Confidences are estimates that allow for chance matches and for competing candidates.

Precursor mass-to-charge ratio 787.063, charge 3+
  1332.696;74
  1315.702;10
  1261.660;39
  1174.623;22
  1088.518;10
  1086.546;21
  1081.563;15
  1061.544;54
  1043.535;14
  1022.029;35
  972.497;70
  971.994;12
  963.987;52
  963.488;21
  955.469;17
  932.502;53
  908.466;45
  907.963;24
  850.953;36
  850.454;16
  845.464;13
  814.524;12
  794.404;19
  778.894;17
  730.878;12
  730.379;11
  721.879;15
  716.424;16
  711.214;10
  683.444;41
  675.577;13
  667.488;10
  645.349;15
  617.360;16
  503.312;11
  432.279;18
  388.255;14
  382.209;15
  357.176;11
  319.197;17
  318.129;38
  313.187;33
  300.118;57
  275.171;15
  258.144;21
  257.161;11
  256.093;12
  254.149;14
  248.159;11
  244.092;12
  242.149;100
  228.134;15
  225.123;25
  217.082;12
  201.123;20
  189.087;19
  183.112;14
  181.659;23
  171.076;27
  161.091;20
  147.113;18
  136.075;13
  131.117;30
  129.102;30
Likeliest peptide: TSEVQDLQDEVQRESINLQK
Conf.: good, 90%
Lower-ranked matches: none
PTMs: none
Elemental formula: C97H163N29O39
Calculated mass: 2358.1663 Da
Matched intensity: 25%
Bond coverage: 8 of 19
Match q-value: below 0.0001
Taxon: Mus musculus
Measured neutral mass: 2358.167 Da
Annotation: 129.102 is y1-H2O, 147.113 is y1, 161.091 is a2, 171.076 is b2-H2O, 189.087 is b2, 257.161 is y2-H2O, 258.144 is y2-NH3, 275.171 is y2, 300.118 is b3-H2O, 318.129 is b3, 388.255 is y3, 850.454 is y14(2+), 907.963 is y15(2+), 908.466 is y15(2+) iso1, 963.488 is y16-NH3(2+), 971.994 is y16(2+)
Looks chimeric with: LQASLESEVNALATK (2+), giving 242.149 is b2, 248.159 is y2, 313.187 is b3, 319.197 is y3, 432.279 is y4, 617.360 is y6, 716.424 is y7, 932.502 is y9, 1061.544 is y10, 1174.623 is y11, 1261.660 is y12, 1332.696 is y13

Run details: The sample originates from Mus musculus. Experimental condition: material: keratinocytes; genotype: Cre-inducible TurboID-MAP3K1 transgenic. Digest: trypsin. Acquisition details: instrument Orbitrap Eclipse, fragmentation HCD.